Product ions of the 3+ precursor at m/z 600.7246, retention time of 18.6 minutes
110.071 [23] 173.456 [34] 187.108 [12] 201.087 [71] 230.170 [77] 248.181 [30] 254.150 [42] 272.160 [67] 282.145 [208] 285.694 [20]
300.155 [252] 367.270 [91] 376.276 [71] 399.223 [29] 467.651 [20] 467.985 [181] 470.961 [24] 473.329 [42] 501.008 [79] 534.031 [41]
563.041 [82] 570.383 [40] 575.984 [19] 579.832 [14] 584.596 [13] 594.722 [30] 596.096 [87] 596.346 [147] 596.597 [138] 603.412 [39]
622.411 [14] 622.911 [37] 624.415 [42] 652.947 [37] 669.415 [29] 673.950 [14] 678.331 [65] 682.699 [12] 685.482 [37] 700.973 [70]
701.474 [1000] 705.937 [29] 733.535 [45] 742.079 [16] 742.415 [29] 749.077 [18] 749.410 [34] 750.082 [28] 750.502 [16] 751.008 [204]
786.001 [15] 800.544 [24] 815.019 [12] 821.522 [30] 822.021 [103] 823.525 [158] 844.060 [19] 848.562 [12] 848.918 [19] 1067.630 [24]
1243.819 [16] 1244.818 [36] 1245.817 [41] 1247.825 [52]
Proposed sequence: (+42.01)-ASVVPVK(+229.16)DK(+229.16)K(+229.16)
P(correct): 99%
Alternatives: nothing close
Modifications: acetylation on the N-terminus, a TMT 6/10/11-plex tag on K7, a TMT 6/10/11-plex tag on K9 and a TMT 6/10/11-plex tag on K10
Formula: C74[13C]12H149N16[15N]3O21
Calculated monoisotopic mass: 1799.1489 Da
Mass error: +1.7 ppm
Share of listed intensity explained: 58%
Protein match: Isoform 2 of ATP synthase F(0) complex subunit f, mitochondrial (ATP5MF, P56134-2)
Observed mass: 1799.152 Da
Ions assigned:
ion	m/z
y1	376.276
y2	733.535
y2++	367.270
y3	848.562
y4++	603.412
y5++	652.947
y6++	701.474
y7++	751.008
y7+++	501.008
y8++	800.544
y8+++	534.031
y9++	844.060
y9+++	563.041
b2	201.087
b3	300.155
b4	399.223
b8	1067.630
b3-H2O	282.145
a3	272.160
precursor-H2O+++	594.722
int. SV	187.108
int. PVK(+229.16)D	669.415
whole tag	230.170

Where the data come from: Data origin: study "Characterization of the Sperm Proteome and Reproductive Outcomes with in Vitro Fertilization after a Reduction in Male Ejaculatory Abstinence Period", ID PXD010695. The sample derives from Homo sapiens. Sample conditions: material: sperm from semen; clinical group: normal. Proteins were proteolysed with trypsin. Run on Orbitrap Fusion, fragmented with HCD.